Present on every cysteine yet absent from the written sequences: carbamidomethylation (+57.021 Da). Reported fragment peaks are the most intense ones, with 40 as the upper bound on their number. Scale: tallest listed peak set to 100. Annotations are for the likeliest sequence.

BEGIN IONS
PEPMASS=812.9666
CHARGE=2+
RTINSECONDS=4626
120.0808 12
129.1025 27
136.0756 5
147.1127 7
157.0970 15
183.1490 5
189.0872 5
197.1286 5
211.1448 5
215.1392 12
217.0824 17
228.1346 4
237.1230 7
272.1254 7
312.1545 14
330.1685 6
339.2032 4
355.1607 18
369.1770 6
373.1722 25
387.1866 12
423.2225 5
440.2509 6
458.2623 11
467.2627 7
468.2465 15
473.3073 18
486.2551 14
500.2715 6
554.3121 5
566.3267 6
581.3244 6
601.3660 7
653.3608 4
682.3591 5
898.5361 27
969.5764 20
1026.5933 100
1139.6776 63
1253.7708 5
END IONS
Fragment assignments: 147.1127 [y1 +K] | 473.3073 [y5] | 601.3660 [y6 +Q] | 898.5361 [y9 +SPI] | 969.5764 [y10 +A] | 1026.5933 [y11 +G] | 1139.6776 [y12 +L] | 157.0970 [b2 +GV] | 272.1254 [b3 +D] | 373.1722 [b4 +T] | 486.2551 [b5 +L] | 355.1607 [b4-H2O] | 468.2465 [b5-H2O] | 581.3244 [b6-H2O] | 129.1025 [a2] | 458.2623 [a5] | 183.1490 [int. PI-CO] | 189.0872 [int. DT-CO] | 197.1286 [int. TL-H2O] | 211.1448 [int. PI] | 215.1392 [int. TL] | 217.0824 [int. DT] | 228.1346 [int. GAV] | 312.1545 [int. DTL-H2O] | 330.1685 [int. DTL] | 339.2032 [int. PIQ] | 467.2627 [int. PIQGA] | 566.3267 [int. PIQGAV]
Potential peptides:
1) GVDTLLGASPIQGAVVK (0.99)
Modifications: none; Error: -0.6 ppm; Matched intensity: 86%; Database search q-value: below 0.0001; From protein: Pistil-specific extensin-like protein (LOC101253856, A0A3Q7FQN2); Species: Solanum lycopersicum

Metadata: The sample derives from Solanum lycopersicum. The proteins underwent trypsin digestion. The instrument was Q Exactive.